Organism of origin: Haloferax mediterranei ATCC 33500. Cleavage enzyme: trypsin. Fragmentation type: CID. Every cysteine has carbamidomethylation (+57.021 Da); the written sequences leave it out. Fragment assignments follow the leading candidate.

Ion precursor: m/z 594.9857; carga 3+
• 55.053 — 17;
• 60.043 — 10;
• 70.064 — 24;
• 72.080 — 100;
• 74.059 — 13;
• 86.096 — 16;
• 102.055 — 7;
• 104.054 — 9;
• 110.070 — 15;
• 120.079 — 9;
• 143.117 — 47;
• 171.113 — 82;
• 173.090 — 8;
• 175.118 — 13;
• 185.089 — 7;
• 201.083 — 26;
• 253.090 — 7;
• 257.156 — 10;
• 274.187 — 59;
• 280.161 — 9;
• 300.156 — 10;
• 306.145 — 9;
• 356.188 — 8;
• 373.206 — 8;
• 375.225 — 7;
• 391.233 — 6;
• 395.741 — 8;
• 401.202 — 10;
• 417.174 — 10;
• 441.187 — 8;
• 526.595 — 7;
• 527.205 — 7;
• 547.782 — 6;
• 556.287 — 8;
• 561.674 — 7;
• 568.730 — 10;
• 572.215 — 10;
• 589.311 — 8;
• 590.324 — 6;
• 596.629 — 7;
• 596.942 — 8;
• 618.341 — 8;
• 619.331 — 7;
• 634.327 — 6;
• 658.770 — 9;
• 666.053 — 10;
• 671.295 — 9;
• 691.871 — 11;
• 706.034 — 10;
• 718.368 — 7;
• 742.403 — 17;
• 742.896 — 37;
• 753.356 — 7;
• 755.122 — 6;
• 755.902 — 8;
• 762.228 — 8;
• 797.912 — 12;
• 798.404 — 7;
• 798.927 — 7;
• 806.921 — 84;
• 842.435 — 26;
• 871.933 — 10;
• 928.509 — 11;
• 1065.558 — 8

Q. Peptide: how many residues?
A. The peptide is 16 residues long.

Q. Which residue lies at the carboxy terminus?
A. R (arginine).

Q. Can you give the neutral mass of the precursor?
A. Neutral mass = 3 × (m/z − 1.00728) = 1781.935 Da.

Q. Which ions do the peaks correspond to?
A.
imm P 70.06
imm V 72.08
imm T 74.06
imm L/I 86.10
imm E 102.06
imm H 110.07
imm F 120.08
a2 143.12
b2 171.11
y1 175.12
y2-17 257.16
y2 274.19
b3 300.16
int(TFG) 306.15
a4 373.21
b4 401.20
prec-17^3 589.31
y11^2 618.34
y12^2 691.87
b7 718.37
y13^2 742.40
y14-18^2 797.91
y14-17^2 798.40
y14^2 806.92
y15^2 842.44
y8 928.51
b10 1065.56

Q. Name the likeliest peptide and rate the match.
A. VAETFGIHPLTVEDVR, secure

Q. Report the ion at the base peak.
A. m/z 72.080 is identified as imm V, representing the immonium ion of valine.

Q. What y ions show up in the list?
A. y1, y2, y8, y11, y12, y13, y14 and y15.

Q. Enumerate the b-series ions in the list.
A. b2, b3, b4, b7 and b10.